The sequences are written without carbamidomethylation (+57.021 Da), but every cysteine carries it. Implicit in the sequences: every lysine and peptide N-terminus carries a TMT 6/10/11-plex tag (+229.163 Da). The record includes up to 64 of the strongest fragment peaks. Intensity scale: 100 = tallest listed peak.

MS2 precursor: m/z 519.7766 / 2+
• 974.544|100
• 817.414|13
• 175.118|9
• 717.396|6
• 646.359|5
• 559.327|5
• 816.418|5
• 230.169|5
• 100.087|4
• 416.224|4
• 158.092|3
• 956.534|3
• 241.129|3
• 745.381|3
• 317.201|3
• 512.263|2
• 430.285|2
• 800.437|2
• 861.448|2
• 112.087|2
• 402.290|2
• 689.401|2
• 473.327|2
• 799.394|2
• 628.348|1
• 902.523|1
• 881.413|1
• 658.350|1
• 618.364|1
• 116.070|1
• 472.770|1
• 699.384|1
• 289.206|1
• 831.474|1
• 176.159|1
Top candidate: SIESAM(ox)R, 0.99
Modifications: oxidation on M6
Chemical formula: C39[13C]4H76N11[15N]O15S
Calculated mass: 1037.5378 Da
Error: +0.8 ppm
Share of listed intensity explained: 28%
Bond coverage: 6 of 6
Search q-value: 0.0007
Source protein: VWFA domain-containing protein (NEMVEDRAFT_v1g207953, A7S7E3)
Residues: 741-747
Interpreted peaks: 112.087: imm. R-NH3; 158.092: y1-NH3+; 175.118: y1+; 230.169: cleaved tag; 289.206: a1+; 317.201: b1+; 402.290: a2+; 416.224: y4-CH4SO+; 430.285: b2+; 559.327: b3+; 618.364: a4+; 628.348: b4-H2O+; 646.359: b4+; 658.350: y6-CH4SO+; 689.401: a5+; 699.384: b5-H2O+; 717.396: b5+; 800.437: b6-CH4SO+

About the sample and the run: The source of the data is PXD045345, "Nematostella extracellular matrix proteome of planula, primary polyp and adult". Species sampled: Nematostella vectensis. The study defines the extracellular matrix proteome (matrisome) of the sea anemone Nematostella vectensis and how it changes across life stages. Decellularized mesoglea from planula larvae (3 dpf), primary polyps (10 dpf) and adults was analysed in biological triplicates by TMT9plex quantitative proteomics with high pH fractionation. Experimental condition: material: decellularized mesoglea (extracellular matrix). The sample was digested using trypsin. Measured on Q Exactive.